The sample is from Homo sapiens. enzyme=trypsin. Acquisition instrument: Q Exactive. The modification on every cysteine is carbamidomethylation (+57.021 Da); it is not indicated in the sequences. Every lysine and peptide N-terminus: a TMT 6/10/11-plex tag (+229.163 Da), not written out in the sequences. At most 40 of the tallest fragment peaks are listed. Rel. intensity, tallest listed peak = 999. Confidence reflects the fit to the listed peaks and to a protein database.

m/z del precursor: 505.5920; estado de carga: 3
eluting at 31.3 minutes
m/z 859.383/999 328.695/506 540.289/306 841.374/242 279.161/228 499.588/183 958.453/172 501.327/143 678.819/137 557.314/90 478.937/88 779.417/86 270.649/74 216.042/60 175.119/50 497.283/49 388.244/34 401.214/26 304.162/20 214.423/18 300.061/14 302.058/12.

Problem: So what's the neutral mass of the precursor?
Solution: The calculation (m/z − 1.00728) × 3 returns 1513.754 Da.

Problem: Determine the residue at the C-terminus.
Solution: Arginine, symbol R.

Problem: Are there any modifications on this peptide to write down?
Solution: Yes. Modification entry: phosphorylation on Y4.

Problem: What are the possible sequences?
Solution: GTLY[Phospho]DVPRER
Confidence: almost certain

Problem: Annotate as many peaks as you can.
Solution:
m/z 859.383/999 [b5] 328.695/506 [y5(2+)] 540.289/306 [y4-NH3] 841.374/242 [b5-H2O] 279.161/228 [y4(2+)] 499.588/183 [parent-H2O(3+)] 958.453/172 [b6] 501.327/143 [b3] 678.819/137 [none] 557.314/90 [y4] 478.937/88 [none] 779.417/86 [none] 270.649/74 [y4-NH3(2+)] 216.042/60 [imm(Y(ph))] 175.119/50 [y1] 497.283/49 [none] 388.244/34 [b2] 401.214/26 [none] 304.162/20 [y2] 214.423/18 [none] 300.061/14 [none] 302.058/12 [none].

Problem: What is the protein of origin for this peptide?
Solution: Breast cancer anti-estrogen resistance protein 1 (BCAR1, P56945), residues 384 to 393.

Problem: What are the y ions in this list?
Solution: y1, y2, y4 and y5.

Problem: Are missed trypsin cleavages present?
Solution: 1 missed: after R8.